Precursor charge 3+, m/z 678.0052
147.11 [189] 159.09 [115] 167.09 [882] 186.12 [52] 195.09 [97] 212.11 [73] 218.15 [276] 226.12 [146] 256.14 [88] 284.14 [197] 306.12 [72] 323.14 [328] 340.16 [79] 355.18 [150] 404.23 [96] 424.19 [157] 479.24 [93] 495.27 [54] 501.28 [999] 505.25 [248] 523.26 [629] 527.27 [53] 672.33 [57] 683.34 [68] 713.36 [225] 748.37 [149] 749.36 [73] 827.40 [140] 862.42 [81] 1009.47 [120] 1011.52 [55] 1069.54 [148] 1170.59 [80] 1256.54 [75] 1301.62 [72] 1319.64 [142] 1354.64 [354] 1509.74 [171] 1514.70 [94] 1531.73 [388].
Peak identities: 147.11 -> y1, 159.09 -> W immonium, 167.09 -> a1, 186.12 -> int(GK), 195.09 -> b1, 218.15 -> y2, 226.12 -> int(PQ), 256.14 -> int(PW-CO), 284.14 -> int(PW), 306.12 -> b2-NH3, 323.14 -> b2, 340.16 -> int(PQN), 355.18 -> int(PWA), 404.23 -> y3, 424.19 -> b3, 495.27 -> a4, 501.28 -> y4, 505.25 -> b4-H2O, 523.26 -> b4, 672.33 -> parent-NH3+++, 713.36 -> y6, 748.37 -> b6, 827.40 -> y7, 862.42 -> b7, 1069.54 -> y10, 1170.59 -> y11, 1301.62 -> b12-H2O, 1319.64 -> b12, 1509.74 -> y14, 1514.70 -> b14-NH3, 1531.73 -> b14
Best hit: (+57.02)-HQTVPQNTGGKNPDPWAK (80%) or H(+57.02)QTVPQNTGGKNPDPWAK (10%)
Protein match: Serotransferrin (TF, P02787); Organism: Homo sapiens; Precursor neutral mass: 2030.994 Da

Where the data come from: The origin of the sample is Homo sapiens. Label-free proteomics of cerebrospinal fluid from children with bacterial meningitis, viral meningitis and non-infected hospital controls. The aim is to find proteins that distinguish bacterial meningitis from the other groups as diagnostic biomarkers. Conditions of this sample: material: cerebrospinal fluid. The sample was digested using trypsin. The instrument in this experiment was Q Exactive. Peaks come from MaxQuant's processed lists, in which most multiply charged fragments are given as 1+.